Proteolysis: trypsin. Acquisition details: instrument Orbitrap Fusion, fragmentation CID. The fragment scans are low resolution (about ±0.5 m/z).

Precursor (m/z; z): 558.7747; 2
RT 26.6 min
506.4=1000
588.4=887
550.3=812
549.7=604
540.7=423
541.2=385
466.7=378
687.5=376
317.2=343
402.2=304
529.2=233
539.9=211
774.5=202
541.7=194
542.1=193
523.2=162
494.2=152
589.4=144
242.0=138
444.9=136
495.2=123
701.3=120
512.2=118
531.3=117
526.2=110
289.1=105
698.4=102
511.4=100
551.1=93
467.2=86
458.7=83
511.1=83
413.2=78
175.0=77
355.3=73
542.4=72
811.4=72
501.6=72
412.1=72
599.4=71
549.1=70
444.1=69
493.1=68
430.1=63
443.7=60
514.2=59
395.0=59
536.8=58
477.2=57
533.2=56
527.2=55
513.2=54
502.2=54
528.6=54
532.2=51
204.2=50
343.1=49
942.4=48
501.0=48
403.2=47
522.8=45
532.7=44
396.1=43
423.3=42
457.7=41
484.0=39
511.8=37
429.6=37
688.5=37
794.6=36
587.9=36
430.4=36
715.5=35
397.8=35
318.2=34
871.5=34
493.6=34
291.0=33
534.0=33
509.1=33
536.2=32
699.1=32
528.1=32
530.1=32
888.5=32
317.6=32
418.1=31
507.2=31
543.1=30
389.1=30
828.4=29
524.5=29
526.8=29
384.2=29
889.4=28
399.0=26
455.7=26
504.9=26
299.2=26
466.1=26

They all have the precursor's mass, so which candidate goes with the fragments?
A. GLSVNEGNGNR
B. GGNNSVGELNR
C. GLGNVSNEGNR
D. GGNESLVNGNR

The answer is GGNNSVGELNR, option B. How many b and y ions match? 6 for A, 16 for B, 9 for C and 8 for D.

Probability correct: 0.99
Interpreted peaks: {"y2": 289.1, "y3": 402.2, "y4": 531.3, "y5": 588.4, "y6": 687.5, "y7": 774.5, "y8": 888.5, "y8++": 444.9, "b6": 529.2, "b9": 828.4, "b10": 942.4, "y8-NH3": 871.5, "b5-NH3": 413.2, "b6-NH3": 512.2, "b8-NH3": 698.4, "b9-NH3": 811.4, "parent-H2O++": 549.7, "y3 iso1": 403.2, "b6-NH3 iso1": 513.2, "b6 iso1": 530.1, "y4 iso1": 532.2, "y5 iso1": 589.4, "y6 iso1": 688.5}